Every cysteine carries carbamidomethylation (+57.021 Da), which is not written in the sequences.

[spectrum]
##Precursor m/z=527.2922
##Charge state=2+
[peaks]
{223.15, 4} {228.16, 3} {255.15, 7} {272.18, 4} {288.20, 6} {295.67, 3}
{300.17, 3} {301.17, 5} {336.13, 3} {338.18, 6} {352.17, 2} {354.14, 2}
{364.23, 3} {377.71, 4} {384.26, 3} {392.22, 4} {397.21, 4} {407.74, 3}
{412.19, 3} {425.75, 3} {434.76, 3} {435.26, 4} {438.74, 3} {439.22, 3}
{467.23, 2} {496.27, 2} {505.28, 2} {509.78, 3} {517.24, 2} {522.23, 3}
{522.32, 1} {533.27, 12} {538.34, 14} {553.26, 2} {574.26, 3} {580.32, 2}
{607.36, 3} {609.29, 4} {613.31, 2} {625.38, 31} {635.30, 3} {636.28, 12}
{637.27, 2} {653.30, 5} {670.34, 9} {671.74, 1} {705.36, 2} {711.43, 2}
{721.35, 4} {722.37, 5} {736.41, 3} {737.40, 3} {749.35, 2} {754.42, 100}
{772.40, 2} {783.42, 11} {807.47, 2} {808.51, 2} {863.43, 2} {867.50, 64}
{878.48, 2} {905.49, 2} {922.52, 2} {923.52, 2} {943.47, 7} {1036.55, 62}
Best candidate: WLESHLLR (99%)
Modifications: none
Molecular formula: C49H76N14O12
Calculated monoisotopic mass: 1052.5767 Da
Mass error: -6.5 ppm
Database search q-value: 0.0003
Observed mass: 1052.570 Da
Marked peaks: 272.18 = a2, 288.20 = y2, 300.17 = b2, 336.13 = internal ESH-H2O, 354.14 = internal ESH, 377.71 = y6^2+, 384.26 = y3-NH3, 425.75 = y7-NH3^2+, 538.34 = y4, 607.36 = y5-H2O, 625.38 = y5, 635.30 = b5-H2O, 653.30 = b5, 736.41 = y6-H2O, 737.40 = y6-NH3, 754.42 = y6, 867.50 = y7

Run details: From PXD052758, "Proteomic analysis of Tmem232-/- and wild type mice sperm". Sample from Mus musculus. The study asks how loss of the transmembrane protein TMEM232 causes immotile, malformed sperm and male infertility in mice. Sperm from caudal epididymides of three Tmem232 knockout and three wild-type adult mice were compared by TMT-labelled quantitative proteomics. Enzyme used for proteolysis: trypsin. The instrument in this experiment was timsTOF Pro. These are deconvoluted peaks, so an ion of higher charge, the precursor included, can appear at its 1+ m/z.